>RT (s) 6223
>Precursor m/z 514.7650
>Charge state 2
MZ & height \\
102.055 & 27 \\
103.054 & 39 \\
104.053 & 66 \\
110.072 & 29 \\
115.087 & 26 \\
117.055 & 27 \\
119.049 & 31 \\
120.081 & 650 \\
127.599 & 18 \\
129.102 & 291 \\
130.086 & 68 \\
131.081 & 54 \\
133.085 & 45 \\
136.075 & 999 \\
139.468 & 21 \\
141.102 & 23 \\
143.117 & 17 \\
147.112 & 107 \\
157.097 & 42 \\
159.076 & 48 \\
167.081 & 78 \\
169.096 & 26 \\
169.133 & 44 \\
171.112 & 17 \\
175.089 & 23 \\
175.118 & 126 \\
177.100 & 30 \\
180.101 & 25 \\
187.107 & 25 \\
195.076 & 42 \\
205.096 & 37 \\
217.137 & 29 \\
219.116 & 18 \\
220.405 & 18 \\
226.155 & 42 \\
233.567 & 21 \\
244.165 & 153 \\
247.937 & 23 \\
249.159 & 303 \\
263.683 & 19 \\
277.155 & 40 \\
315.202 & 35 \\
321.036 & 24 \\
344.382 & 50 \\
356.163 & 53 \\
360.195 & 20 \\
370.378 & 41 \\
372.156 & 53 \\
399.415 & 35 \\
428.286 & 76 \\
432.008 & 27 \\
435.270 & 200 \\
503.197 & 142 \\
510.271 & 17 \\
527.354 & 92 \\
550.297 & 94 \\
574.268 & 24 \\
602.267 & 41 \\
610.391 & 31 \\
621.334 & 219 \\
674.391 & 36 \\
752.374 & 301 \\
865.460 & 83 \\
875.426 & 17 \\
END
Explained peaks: y1+ +R at 175.118, y3+ +LF at 435.270, y4+ +D at 550.297, y5+ +A at 621.334, y6+ +M at 752.374, y7+ +L at 865.460, b2+ +YL at 277.155, a2+ at 249.159, imm(M) at 104.053, imm(F) at 120.081, imm(Y) at 136.075
Best hit: YLMADLFR 0.99
PTMs: none | Chemical formula: C48H73N11O12S | Error: -0.6 ppm | Explained intensity: 56% | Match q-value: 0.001 | Protein match: Phosphatidylserine decarboxylase proenzyme (psd, P0A8K3) | Location: 122-129 | Neutral mass: 1027.515 Da | Residues the ladder does not order: L6-F7

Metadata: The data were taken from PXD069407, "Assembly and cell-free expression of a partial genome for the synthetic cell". A multicistronic plasmid carrying several genes relevant to a synthetic cell, forming a partial minimal genome, was expressed in the recombinant PURE cell-free system. Experimental condition: material: cell-free expression reaction (PURE system); time: 16 h at 37 °C; extract: tryptic digest. Protease: trypsin. The measurements were made on Q Exactive.